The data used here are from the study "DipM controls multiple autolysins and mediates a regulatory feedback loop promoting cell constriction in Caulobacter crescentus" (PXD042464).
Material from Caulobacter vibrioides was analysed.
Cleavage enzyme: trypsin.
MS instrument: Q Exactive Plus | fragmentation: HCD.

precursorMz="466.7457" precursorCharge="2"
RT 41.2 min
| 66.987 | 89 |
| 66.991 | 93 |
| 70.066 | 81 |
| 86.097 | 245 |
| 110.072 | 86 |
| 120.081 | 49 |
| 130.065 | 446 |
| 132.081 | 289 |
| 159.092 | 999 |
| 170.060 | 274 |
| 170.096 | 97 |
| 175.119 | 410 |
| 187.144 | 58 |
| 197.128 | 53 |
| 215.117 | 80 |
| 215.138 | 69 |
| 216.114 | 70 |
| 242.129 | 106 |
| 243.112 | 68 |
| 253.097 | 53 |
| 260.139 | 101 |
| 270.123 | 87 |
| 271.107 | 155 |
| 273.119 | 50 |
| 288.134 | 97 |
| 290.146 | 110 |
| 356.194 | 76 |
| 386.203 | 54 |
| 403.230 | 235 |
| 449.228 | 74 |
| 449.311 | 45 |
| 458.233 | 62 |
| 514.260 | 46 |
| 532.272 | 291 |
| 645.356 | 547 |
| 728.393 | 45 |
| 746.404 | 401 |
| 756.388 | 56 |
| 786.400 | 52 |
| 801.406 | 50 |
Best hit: WTLELDR
Confidence: 99%
Formula: C42H65N11O13; Mass error: +0.6 ppm; Intensity explained: 62%; Backbone bonds with an ion: 6 of 6; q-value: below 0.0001; Source protein: Energy-dependent translational throttle protein EttA (ettA, A0A0H3CA59); Organism: Caulobacter vibrioides; Residues the ladder does not order: none
Ions assigned: 86.097 Imm-L/I | 159.092 Imm-W | 175.119 y1 | 187.144 internal TL-CO | 197.128 internal TL-H2O | 215.138 internal TL | 260.139 a2 | 270.123 b2-H2O | 273.119 y2-NH3 | 288.134 b2 | 290.146 y2 | 386.203 y3-NH3 | 403.230 y3 | 458.233 precursor-NH3++ | 514.260 y4-H2O | 532.272 y4 | 645.356 y5 | 728.393 y6-H2O | 746.404 y6